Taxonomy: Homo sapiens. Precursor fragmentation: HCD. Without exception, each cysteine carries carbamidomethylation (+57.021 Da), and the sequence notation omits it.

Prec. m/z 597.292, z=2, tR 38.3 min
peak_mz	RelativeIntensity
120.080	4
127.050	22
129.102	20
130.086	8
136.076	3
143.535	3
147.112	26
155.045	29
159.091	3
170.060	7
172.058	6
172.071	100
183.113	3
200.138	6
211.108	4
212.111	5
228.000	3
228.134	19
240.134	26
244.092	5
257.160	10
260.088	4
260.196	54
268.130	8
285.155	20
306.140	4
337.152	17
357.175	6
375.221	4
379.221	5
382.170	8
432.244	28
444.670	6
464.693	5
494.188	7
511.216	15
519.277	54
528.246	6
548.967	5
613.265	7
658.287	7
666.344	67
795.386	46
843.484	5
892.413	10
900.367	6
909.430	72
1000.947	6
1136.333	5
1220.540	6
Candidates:
1. GNLNEFSGDLK, 99%
Formula: C51H80N14O19
Explained intensity: 77%
Protein: Transferrin receptor protein 2 (TFR2, Q9UP52)
Position in protein: 655-665
Protein's organism: Homo sapiens
Observed mass: 1192.569 Da
Order not shown by the fragments: G1-N2
Ion assignments:
b2 172.071
y8 909.430
y6 666.344
y5 519.277
y2 260.196
y7 795.386
b2-NH3 155.045
y4 432.244
y1 147.112
b3 285.155
y1-H2O 129.102
int NL 228.134
b5-NH3 511.216
a3 257.160
b4-NH3 382.170
b3-NH3 268.130
y1-NH3 130.086
b6-NH3 658.287
int NL-CO 200.138
int LNE 357.175
int NE 244.092
y3 375.221
int SGD 260.088
immonium F 120.080